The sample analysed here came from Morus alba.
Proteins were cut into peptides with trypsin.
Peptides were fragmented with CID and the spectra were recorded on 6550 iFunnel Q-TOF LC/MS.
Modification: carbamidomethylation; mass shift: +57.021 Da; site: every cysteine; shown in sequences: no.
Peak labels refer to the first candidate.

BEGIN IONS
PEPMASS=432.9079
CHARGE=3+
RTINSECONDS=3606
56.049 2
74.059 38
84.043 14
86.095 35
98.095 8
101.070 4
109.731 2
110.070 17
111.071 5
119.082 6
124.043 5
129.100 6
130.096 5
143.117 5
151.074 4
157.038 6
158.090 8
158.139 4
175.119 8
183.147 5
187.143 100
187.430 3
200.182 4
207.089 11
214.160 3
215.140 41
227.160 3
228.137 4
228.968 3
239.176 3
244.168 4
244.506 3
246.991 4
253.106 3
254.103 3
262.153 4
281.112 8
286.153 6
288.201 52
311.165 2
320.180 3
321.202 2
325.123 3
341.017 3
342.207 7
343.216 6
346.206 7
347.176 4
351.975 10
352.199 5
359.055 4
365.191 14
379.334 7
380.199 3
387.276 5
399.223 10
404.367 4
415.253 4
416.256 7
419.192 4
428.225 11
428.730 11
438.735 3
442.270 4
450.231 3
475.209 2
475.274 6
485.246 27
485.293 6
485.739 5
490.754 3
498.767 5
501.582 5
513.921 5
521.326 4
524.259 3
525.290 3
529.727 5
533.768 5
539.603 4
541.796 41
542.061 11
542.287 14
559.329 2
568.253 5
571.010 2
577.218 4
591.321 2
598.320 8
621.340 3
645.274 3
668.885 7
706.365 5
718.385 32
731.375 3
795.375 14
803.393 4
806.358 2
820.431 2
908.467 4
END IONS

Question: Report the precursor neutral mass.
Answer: Multiplying (m/z − 1.00728) by 3 gives a neutral mass of 1295.702 Da.

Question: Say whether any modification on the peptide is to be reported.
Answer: No, none to report.

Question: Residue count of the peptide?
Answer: A total of 11 residues.

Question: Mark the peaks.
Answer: 187.143 [a2] | 288.201 [y2] | 541.796 [y9(2+)] | 215.140 [b2] | 74.059 [a1] | 86.095 [imm L/I] | 718.385 [y6] | 485.246 [y8(2+)] | 110.070 [imm H] | 365.191 [int. LNH] | 428.730 [y7(2+) iso1] | 428.225 [y7(2+)] | 399.223 [y10(3+)] | 158.090 [y1-NH3] | 175.119 [y1] | 442.270 [b4] | 621.340 [y5] | 438.735 [b8-H2O(2+)]

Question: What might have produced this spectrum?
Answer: TLLNHPAFDLR
P(correct): 0.99